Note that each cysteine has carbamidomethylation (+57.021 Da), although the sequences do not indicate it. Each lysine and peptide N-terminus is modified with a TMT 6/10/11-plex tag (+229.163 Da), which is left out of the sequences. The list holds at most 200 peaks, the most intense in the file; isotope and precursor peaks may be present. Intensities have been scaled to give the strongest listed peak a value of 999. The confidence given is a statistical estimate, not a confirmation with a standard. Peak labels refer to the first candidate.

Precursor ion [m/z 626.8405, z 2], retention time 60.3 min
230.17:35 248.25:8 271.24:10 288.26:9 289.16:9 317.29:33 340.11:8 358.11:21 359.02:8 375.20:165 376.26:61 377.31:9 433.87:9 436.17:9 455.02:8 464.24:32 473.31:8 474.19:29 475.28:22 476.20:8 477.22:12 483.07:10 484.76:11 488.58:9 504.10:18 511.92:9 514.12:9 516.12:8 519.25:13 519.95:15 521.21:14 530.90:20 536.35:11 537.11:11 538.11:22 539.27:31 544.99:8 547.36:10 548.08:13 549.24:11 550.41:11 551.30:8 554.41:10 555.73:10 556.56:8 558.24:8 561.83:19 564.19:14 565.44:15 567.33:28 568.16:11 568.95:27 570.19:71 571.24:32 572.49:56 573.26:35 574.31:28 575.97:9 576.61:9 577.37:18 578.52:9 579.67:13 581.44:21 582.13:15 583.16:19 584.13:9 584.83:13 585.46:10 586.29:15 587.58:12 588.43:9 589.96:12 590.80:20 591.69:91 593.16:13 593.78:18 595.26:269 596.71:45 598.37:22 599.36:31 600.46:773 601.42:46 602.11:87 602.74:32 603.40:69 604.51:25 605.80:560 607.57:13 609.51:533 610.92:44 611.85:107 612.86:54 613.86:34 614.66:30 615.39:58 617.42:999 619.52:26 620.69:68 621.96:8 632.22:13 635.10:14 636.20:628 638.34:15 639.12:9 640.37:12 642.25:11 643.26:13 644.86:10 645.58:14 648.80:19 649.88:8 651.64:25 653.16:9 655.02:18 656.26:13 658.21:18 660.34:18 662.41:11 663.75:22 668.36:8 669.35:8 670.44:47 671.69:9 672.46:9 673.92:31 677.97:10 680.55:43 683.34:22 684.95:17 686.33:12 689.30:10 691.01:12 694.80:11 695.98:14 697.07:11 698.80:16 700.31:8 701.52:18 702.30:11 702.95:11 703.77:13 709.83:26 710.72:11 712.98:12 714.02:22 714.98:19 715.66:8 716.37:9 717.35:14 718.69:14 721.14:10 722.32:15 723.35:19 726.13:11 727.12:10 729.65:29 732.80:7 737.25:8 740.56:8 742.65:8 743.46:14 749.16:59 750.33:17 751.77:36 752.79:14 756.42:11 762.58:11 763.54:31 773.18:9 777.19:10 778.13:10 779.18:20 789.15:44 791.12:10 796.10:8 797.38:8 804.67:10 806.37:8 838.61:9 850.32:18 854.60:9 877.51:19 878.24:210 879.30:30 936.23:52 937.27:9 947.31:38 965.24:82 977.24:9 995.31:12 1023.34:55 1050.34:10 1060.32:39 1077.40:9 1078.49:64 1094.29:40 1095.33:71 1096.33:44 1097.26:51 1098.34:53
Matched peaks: {"375.20": "y3+ +SLR", "464.24": "b2+ +SF", "636.20": "b4+ +GD", "749.16": "b5+ +L", "878.24": "b6+ +E", "965.24": "b7+ +S", "1078.49": "b8+ +L", "947.31": "b7-H2O+", "1060.32": "b8-H2O+", "750.33": "b5+ M+1", "879.30": "b6+ M+1"}
Peptide call: SFGDLESLR 99%
Calculated monoisotopic mass: 1251.6662 Da | Matched intensity: 17% | Backbone bonds with an ion: 6 of 8 | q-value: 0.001 | From protein: Leucine-rich repeat and fibronectin type-III domain-containing protein 4 (Lrfn4, Q80XU8) | Residues: 91-99 | Species: Mus musculus

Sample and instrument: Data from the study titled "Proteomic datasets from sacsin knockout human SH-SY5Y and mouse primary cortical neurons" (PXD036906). The sample was sourced from Mus musculus. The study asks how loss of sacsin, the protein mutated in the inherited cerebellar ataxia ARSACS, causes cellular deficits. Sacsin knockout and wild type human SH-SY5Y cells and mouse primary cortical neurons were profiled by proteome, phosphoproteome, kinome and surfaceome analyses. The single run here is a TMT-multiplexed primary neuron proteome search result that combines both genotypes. The digestion used trypsin. The technique used to fragment the peptides was CID. Low-resolution MS/MS; allow 0.5 m/z on fragment masses.